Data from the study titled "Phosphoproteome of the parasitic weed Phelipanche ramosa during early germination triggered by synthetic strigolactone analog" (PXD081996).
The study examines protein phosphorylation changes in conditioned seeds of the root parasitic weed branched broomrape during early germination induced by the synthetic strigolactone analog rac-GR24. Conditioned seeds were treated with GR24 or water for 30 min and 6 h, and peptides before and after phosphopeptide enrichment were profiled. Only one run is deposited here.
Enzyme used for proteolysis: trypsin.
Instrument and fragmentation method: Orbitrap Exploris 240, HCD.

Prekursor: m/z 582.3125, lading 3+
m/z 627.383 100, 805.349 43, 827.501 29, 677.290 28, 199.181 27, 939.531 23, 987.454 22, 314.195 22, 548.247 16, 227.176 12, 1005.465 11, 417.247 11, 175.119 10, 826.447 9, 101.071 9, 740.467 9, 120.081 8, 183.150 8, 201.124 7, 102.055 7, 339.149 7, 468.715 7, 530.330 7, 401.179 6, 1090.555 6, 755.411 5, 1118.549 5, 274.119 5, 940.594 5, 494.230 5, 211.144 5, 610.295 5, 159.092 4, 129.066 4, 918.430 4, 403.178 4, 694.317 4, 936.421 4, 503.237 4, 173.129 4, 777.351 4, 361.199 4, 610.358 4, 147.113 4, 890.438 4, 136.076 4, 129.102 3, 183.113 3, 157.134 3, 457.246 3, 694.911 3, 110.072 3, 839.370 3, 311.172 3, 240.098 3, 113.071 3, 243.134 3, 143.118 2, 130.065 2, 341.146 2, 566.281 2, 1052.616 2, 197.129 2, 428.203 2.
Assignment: RDEFEQISIPILER (prob. 0.99)
PTMs: none
Calculated monoisotopic mass: 1743.9155 Da
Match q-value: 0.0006
Neutral mass: 1743.916 Da
Peak annotations:
627.383: y5
805.349: b6
827.501: y7
677.290: b5
199.181: internal IL-CO
987.454: b8-H2O
314.195: y5^2
548.247: b4
227.176: internal IL
1005.465: b8
417.247: y3
175.119: y1
101.071: Q immonium
740.467: y6
120.081: F immonium
183.150: internal IP-CO
201.124: internal IS
102.055: E immonium
339.149: b5^2
530.330: y4
401.179: b3
1090.555: a9
1118.549: b9
494.230: b8-H2O^2
211.144: internal IP
918.430: b7
403.178: b6^2
503.237: b8^2
173.129: internal IS-CO
777.351: a6
610.358: y5-NH3
890.438: a7
183.113: internal IS-H2O
243.134: internal LE